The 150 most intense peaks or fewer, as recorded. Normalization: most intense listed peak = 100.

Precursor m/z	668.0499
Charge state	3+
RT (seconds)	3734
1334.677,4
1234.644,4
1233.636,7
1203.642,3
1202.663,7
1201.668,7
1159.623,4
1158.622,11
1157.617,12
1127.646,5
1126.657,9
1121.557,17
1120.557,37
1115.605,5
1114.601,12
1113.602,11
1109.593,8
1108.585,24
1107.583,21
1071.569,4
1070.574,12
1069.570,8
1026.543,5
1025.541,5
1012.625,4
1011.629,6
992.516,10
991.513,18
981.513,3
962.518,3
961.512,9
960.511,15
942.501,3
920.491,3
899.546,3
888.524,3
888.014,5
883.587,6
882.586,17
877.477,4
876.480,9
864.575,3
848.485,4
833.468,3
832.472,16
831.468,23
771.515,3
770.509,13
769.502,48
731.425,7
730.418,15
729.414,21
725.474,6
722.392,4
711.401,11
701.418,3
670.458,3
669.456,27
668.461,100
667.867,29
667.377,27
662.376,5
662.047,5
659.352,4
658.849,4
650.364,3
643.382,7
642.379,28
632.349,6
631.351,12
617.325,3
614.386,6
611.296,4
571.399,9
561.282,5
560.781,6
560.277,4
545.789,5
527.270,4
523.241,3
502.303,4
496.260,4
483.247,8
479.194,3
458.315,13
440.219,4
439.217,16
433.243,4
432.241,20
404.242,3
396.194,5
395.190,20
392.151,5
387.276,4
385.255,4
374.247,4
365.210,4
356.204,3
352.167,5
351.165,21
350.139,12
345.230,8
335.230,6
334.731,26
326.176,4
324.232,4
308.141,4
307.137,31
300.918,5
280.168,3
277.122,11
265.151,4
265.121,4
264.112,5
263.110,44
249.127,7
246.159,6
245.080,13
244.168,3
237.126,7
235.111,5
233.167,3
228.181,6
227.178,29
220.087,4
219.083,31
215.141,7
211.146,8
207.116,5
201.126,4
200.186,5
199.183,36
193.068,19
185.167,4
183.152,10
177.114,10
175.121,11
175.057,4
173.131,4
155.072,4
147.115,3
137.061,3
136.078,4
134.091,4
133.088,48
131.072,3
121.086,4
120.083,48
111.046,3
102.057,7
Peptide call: RFGAPISFDELTPLLVAR (high)
Mods: none; Mass error: +11.5 ppm; Share of listed intensity explained: 36%; Backbone bonds with an ion: 14 of 17; Measured neutral mass: 2001.128 Da; Stretches of unproven order: R1-A4
Labelled peaks: 102.057 is imm. E, 120.083 is imm. F, 121.086 is imm. F iso1, 175.121 is y1, 246.159 is y2, 265.151 is b5++, 324.232 is int PLL, 334.731 is y6++, 335.230 is y6++ iso1, 345.230 is y3, 350.139 is int SFD, 356.204 is b7-H2O++, 365.210 is b7++, 385.255 is y7++, 392.151 is int FDE, 404.242 is a4, 432.241 is b4, 433.243 is b4 iso1, 458.315 is y4, 496.260 is b9++, 560.277 is int PISFD, 560.781 is b10++, 561.282 is b10++ iso1, 571.399 is y5, 614.386 is a6, 617.325 is b11++, 642.379 is b6, 643.382 is b6 iso1, 658.849 is b12-H2O++, 659.352 is b12-H2O++ iso1, 662.047 is precursor-H2O+++, 662.376 is precursor-H2O+++ iso1, 701.418 is a7, 711.401 is b7-H2O, 729.414 is b7, 730.418 is b7 iso1, 731.425 is b7 iso2, 769.502 is y7, 770.509 is y7 iso1, 771.515 is y7 iso2, 848.485 is a8, 864.575 is y8-H2O, 876.480 is b8, 877.477 is b8 iso1, 882.586 is y8, 883.587 is y8 iso1, 991.513 is b9, 992.516 is b9 iso1, 1011.629 is y9, 1012.625 is y9 iso1, 1120.557 is b10, 1121.557 is b10 iso1, 1126.657 is y10, 1233.636 is b11, 1234.644 is b11 iso1, 1334.677 is b12

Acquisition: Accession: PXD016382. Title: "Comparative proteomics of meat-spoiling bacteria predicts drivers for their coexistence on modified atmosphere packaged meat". Sample details: material: bacterial cells; medium: meat simulation medium; time: exponential growth phase. The digest was prepared with trypsin. The spectra come from Q Exactive HF-X, and fragmentation was by HCD.